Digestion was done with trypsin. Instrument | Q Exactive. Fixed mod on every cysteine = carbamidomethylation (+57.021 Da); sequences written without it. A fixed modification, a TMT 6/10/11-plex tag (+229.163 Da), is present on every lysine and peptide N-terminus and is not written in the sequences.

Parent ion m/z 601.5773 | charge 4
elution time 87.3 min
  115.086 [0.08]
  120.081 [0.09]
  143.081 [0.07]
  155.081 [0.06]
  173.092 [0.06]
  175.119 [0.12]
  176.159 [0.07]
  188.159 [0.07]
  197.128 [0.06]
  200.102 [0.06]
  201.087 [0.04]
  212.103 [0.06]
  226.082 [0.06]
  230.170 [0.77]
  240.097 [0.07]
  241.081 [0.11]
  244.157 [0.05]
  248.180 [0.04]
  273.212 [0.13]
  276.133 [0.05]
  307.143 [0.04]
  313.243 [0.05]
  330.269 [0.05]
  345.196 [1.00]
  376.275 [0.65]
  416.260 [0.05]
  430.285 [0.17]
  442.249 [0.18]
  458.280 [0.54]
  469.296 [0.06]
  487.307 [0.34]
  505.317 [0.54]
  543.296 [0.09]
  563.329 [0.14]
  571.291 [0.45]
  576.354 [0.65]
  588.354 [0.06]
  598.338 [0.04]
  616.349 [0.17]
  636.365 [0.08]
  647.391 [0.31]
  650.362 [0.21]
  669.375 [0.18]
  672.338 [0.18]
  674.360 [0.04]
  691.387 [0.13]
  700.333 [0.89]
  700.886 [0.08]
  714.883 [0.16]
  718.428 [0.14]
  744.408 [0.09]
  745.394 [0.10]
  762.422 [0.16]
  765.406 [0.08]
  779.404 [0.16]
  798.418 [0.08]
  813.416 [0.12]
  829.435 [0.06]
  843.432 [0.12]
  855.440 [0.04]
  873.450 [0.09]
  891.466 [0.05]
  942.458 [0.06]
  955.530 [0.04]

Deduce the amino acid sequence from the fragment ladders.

At charge 4+, a precursor m/z of 601.5773 gives a neutral mass of 2402.280 Da.

The y series goes from the C-terminus, and its starting value is water plus a proton (19.018):
y1 376.275: +357.257 = K(+229.16)
y2 505.317: +129.042 = E
y3 576.354: +71.037 = A
y4 647.391: +71.037 = A
y5 718.428: +71.037 = A
Delta mass, final y ion to intact peptide (MH+): 1684.86 = residues not identified by this step

Here is the b series, read from the N-terminus and starting from a proton (1.007):
b1 345.196: +344.189 = D with the terminal +229.16
b2 442.249: +97.053 = P
b3 571.291: +129.042 = E
b4 700.333: +129.042 = E
b5 813.416: +113.083 = L/I
b6 942.458: +129.042 = E

From b 942.458, y 718.428 and the neutral mass: 743.41 = residues not identified by this step

From these steps alone: DPEELE(743.41 Da)AAAEK. Mass does not tell L from I, so L stands for either.

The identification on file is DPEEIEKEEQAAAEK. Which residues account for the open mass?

743.41 = K[TMT6plex]EEQ (calculated 743.402)
Total: 2402.279 Da calculated, 2402.280 Da from the precursor.

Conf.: 99%
Labelled peaks: [(376.275, "y1"), (505.317, "y2"), (576.354, "y3"), (647.391, "y4"), (718.428, "y5"), (345.196, "b1"), (442.249, "b2"), (571.291, "b3"), (700.333, "b4"), (813.416, "b5"), (942.458, "b6"), (650.362, "b7 2+"), (714.883, "b8 2+"), (779.404, "b9 2+"), (843.432, "b10 2+"), (487.307, "y2-H2O"), (244.157, "y2-H2O 2+"), (543.296, "a3"), (672.338, "a4"), (115.086, "int. AA-CO"), (143.081, "int. AA"), (173.092, "int. AE-CO"), (200.102, "int. QA"), (201.087, "int. AE"), (598.338, "int. EKE-H2O"), (616.349, "int. EKE"), (744.408, "int. KEEQ"), (745.394, "int. EKEE"), (955.530, "int. PEEIEK"), (230.170, "cleaved tag")]